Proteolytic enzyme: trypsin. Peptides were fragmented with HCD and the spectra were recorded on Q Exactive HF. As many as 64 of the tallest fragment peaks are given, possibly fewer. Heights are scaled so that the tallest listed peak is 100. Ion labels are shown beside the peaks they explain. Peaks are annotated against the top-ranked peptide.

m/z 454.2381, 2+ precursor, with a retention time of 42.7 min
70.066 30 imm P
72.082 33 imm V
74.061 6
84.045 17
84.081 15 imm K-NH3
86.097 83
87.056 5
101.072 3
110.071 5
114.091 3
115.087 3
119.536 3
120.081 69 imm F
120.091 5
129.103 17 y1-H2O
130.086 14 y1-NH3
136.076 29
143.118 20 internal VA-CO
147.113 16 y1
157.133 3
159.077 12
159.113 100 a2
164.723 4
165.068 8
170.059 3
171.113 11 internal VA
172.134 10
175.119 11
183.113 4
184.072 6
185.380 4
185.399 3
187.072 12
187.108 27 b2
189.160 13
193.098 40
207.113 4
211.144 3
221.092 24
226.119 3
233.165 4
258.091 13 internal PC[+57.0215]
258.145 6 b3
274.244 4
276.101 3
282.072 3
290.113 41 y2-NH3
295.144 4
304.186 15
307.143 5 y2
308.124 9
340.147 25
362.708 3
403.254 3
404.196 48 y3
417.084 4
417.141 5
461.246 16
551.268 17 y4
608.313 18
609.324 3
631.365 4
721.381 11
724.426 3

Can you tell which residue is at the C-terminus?
Lysine, K.

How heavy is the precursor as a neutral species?
906.462 Da, obtained as 2 × (m/z − 1.00728).

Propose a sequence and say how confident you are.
{"SVAVFPC[+57.0215]K": "confident"}

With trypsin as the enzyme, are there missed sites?
No site was missed.

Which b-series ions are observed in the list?
b2 and b3.

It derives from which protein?
Eukaryotic translation initiation factor 5B (eIF5B, Q9NJH7), residues 1010 to 1017 (not unique: other genes encoding it, 2).